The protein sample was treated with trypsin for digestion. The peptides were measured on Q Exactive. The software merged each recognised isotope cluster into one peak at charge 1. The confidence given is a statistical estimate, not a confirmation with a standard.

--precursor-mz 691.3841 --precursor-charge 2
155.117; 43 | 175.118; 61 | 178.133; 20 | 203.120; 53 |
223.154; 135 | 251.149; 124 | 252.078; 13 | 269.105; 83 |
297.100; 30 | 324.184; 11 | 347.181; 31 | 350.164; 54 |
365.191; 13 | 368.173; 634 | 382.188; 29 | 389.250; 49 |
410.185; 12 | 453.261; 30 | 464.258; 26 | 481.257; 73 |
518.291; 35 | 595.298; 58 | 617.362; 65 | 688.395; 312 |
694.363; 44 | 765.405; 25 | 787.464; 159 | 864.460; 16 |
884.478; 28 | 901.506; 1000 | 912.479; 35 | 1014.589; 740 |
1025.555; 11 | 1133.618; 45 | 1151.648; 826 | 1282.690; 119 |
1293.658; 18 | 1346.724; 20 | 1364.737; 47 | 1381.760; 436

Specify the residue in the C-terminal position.
Arginine (R).

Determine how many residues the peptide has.
It has 12 residues.

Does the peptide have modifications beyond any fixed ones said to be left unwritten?
No, nothing to report.

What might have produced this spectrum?
VMHINVAVETLR
Confidence: 99%

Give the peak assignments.
901.51 is y8 | 1151.65 is y10 | 1014.59 is y9 | 368.17 is b3 | 1381.76 is precursor | 688.40 is y6 | 787.46 is y7 | 223.15 is int HI-28 | 251.15 is int HI | 1282.69 is y11 | 269.11 is int MH | 481.26 is b4 | 617.36 is y5 | 175.12 is y1 | 595.30 is b5 | 350.16 is b3-18 | 203.12 is a2 | 389.25 is y3 | 694.36 is b6 | 518.29 is y4 | 453.26 is a4 | 382.19 is int MHI | 884.48 is y8-17 | 464.26 is int HINV | 765.41 is b7 | 365.19 is int HIN

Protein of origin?
Serine/threonine-protein kinase/endoribonuclease IRE1 (ERN1, O75460), residues 240 to 251.

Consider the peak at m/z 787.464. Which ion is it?
m/z 787.464 is labelled y7, which refers to the last 7 residues (VAVETLR), charge 1+.

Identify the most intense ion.
For m/z 901.506, the assignment is y8: the last 8 residues (NVAVETLR), charge 1+.